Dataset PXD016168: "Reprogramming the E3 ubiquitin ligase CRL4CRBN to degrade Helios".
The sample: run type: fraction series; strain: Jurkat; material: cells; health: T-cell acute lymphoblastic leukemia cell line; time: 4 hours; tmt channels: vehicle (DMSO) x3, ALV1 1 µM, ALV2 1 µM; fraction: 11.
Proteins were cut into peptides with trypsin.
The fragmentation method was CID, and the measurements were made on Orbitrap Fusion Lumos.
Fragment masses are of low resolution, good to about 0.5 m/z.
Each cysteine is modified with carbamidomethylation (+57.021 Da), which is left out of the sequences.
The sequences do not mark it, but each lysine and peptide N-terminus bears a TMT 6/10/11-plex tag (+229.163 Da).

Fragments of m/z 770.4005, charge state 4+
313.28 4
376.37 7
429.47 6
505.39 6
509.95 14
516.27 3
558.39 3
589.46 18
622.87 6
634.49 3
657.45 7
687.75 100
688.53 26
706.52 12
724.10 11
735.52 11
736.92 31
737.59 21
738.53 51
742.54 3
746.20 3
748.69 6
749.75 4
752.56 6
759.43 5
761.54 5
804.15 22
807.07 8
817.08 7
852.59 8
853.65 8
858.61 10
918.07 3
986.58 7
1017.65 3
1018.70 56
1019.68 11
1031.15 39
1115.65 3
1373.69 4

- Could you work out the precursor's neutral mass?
  In daltons, 3077.573, from (m/z − 1.00728) × 4.

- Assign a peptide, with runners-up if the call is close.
  EDGEVVQEEEVCAKPSVTEEK
Reliability: confident

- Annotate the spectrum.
  - 376.37: y1
- 505.39: y2
- 634.49: y3
- 735.52: y4
- 1018.70: y7
- 509.95: y7++
- 724.10: y9++
- 804.15: y10++
- 918.07: y12++
- 759.43: b5
- 858.61: b6
- 986.58: b7
- 1115.65: b8
- 558.39: b8++
- 622.87: b9++
- 1373.69: b10
- 687.75: b10++
- 736.92: b11++
- 817.08: b12++
- 852.59: b13++
- 1031.15: b14++
- 1019.68: y7 13C

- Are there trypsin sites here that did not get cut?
  None were missed.

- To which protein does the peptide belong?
  Cell death regulator Aven (AVEN, Q9NQS1), residues 315 to 335.